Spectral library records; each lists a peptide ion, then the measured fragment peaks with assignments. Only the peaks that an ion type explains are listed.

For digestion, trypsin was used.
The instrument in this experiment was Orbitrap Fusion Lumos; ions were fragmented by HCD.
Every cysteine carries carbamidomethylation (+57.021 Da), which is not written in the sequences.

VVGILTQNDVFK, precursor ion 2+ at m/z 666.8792
120.081 (29) [F immonium];
129.103 (27) [y1-18];
130.087 (8) [y1-17];
143.118 (28) [internal GI-28];
147.113 (15) [y1];
171.114 (7) [internal GI];
171.150 (100) [a2];
187.145 (49) [internal LT-28];
197.129 (7) [internal LT-18];
199.145 (38) [b2];
215.140 (28) [internal LT];
256.167 (62) [b3];
270.182 (9) [internal VGI];
284.198 (8) [internal GIL];
294.183 (11) [y2];
341.256 (25) [a4];
369.251 (10) [b4];
622.323 (11) [y5];
750.381 (14) [y6];
851.428 (45) [y7];
964.513 (48) [y8];
1134.619 (36) [y10]
Probability correct: 99%

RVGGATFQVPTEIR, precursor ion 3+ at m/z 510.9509
101.071 (6) [Q immonium];
120.081 (46) [F immonium];
175.120 (7) [y1];
197.129 (5) [internal VP];
203.103 (8) [internal TE-28];
231.099 (7) [internal TE];
276.136 (9) [internal FQ];
288.204 (10) [y2];
308.178 (27) [y5^2+];
336.186 (10) [b7-18^2+];
441.259 (5) [b5];
518.296 (9) [y4];
524.296 (14) [b6-18];
542.307 (32) [b6];
615.349 (100) [y5];
689.377 (16) [b7];
714.417 (14) [y6];
789.443 (6) [a8];
817.435 (40) [b8];
842.475 (5) [y7];
888.508 (8) [a9];
916.502 (9) [b9]
Probability correct: 99%

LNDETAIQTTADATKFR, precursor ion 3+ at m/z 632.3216
120.081 (100) [F immonium];
200.140 (25) [a2];
211.109 (28) [b2-17];
228.135 (49) [b2];
331.163 (34) [internal QTT];
569.799 (26) [y10^2+];
626.341 (32) [y11^2+];
661.860 (39) [y12^2+];
712.384 (56) [y13^2+];
737.390 (53) [y6];
808.434 (31) [y7];
834.420 (65) [y15^2+];
891.447 (50) [y16^2+];
1010.531 (54) [y9];
1138.589 (45) [y10]
Probability correct: 99%